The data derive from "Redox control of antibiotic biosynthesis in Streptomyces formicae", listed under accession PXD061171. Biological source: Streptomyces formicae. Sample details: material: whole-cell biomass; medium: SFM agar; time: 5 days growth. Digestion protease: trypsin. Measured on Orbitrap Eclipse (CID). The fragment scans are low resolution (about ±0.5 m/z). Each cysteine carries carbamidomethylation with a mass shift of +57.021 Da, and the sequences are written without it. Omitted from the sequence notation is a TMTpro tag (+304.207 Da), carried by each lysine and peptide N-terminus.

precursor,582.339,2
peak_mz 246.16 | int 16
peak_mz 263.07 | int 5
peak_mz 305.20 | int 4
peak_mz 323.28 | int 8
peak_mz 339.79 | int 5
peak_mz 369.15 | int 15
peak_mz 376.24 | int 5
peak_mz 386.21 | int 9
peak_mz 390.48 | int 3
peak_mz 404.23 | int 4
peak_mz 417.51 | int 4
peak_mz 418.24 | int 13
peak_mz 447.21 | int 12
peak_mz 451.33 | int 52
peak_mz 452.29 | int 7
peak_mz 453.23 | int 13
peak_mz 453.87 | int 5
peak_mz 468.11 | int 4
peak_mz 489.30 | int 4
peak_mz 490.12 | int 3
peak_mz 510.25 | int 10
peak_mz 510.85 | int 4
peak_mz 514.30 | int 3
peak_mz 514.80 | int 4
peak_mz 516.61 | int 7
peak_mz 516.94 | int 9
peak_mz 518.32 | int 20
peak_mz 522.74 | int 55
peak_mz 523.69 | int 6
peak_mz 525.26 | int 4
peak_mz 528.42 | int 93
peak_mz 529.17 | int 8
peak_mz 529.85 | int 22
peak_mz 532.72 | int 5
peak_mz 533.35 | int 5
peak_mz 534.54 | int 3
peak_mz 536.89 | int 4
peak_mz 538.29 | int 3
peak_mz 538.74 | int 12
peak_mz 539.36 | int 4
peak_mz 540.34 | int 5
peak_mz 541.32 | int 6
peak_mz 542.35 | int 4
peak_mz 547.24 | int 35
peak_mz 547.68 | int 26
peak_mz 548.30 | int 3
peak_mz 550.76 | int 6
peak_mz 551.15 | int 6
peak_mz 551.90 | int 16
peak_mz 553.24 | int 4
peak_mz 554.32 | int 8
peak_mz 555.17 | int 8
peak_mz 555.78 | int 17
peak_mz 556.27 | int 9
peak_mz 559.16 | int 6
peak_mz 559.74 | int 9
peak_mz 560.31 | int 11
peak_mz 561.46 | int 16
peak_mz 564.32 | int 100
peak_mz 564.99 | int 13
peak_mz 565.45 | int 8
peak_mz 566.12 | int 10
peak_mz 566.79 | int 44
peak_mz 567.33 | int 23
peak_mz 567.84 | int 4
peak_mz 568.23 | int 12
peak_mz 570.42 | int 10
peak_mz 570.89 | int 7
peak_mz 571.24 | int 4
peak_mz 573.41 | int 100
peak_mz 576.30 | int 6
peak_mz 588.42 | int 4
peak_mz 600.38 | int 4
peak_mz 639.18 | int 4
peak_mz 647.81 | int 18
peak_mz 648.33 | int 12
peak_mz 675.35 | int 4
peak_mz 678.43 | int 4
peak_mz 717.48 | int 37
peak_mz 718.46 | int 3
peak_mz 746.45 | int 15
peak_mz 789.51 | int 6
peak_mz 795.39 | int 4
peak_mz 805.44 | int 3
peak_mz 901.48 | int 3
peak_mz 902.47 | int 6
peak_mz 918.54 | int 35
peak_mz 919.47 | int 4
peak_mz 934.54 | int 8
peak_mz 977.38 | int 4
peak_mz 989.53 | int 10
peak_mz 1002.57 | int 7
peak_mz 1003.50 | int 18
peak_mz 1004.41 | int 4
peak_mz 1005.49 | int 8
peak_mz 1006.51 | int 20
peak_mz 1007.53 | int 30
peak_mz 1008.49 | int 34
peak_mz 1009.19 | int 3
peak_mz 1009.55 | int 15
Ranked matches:
- AIGEAATAR (prob. 0.60)
- LTAGAAEAR (prob. 0.15)
- something unlisted (prob. 0.25)
More than one peptide fits the precursor and some of the fragments.
Observed mass: 1162.663 Da
Assignments, taking the likeliest candidate:
m/z 246.16: y2
m/z 376.24: b1
m/z 418.24: y4
m/z 518.32: a3
m/z 528.42: b3-H2O
m/z 573.41: precursor-H2O 2+
m/z 600.38: y6-H2O
m/z 746.45: b5
m/z 918.54: b7
m/z 919.47: b7 M+1
m/z 989.53: b8